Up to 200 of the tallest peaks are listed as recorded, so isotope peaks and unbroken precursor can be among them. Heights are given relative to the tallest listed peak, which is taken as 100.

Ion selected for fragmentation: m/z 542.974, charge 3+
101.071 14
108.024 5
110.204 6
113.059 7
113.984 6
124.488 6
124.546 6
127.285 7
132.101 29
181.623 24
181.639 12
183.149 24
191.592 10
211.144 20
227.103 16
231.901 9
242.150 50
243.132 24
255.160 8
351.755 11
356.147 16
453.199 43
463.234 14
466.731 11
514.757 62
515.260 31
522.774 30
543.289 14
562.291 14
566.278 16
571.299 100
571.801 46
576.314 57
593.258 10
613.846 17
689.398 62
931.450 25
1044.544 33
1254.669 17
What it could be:
1. IPEVHIPEEPILQL: uncertain, 50%
2. IPEVHIPEEPLLQL: uncertain, 50%
These differ only by I and L, which have the same mass.
Measured neutral mass: 1625.900 Da
What each peak is, assuming the first: imm Q (101.071), y1 (132.101), a2 (183.149), b2 (211.144), int. PE (227.103), y2-H2O (242.150), y2-NH3 (243.132), int. PEE (356.147), int. PEEP (453.199), b9(2+) (522.774), b10-H2O(2+) (562.291), int. PEEPI (566.278), b10(2+) (571.299), b10(2+) iso1 (571.801), b5 (576.314), b6 (689.398), b9 (1044.544), b11 (1254.669)

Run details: Source organism: Arabidopsis thaliana. The sample: genotype: DCS2 overexpression (YFP tag); treatment: immunoprecipitation bait DCS2 (YFP tag). The peptides result from digestion with trypsin. The fragmentation method was HCD, and the measurements were made on Orbitrap Fusion.